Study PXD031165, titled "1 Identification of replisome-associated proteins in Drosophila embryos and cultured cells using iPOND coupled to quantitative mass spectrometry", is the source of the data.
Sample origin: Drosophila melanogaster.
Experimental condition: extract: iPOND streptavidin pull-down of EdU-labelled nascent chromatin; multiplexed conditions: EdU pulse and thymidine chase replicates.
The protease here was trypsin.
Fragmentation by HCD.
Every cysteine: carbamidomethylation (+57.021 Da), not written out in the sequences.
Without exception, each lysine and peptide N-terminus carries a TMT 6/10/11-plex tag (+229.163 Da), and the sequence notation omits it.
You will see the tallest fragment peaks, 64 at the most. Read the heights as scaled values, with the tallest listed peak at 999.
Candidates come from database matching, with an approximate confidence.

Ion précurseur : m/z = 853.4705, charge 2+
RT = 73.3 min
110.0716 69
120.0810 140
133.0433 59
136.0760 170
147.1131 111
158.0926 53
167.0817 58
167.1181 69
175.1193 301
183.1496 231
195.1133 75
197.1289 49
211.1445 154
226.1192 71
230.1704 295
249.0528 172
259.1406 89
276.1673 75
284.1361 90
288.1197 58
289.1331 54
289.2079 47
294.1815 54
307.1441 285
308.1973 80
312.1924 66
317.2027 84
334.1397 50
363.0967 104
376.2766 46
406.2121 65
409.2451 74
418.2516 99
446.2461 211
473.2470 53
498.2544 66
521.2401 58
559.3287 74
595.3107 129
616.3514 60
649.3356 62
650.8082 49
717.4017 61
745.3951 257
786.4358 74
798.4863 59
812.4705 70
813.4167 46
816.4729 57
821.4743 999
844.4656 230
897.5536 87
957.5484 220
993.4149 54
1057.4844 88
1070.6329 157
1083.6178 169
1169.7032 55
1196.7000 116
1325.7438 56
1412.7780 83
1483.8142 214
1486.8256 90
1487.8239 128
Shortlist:
- SEIGEVLLVGGM(+15.99)TR	almost certain
Calculated monoisotopic mass: 1704.9283 Da
Mass error: -1.1 ppm
Intensity explained: 53%
Bonds covered: 11 of 13
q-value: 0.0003
Protein's organism: Drosophila melanogaster
Peaks accounted for:
158.0926: y1-NH3
175.1193: y1
230.1704: cleaved tag
259.1406: y2-NH3
276.1673: y2
289.2079: a1
317.2027: b1
418.2516: a2
446.2461: b2
473.2470: y5-CH4SO
559.3287: b3
616.3514: b4
717.4017: a5
745.3951: b5
798.4863: y8-CH4SO
816.4729: a6
821.4743: p-CH4SO++
844.4656: b6
897.5536: y9-CH4SO
957.5484: b7
1070.6329: b8
1083.6178: y11-CH4SO
1169.7032: b9
1196.7000: y12-CH4SO
1325.7438: y13-CH4SO
1412.7780: b12-H2O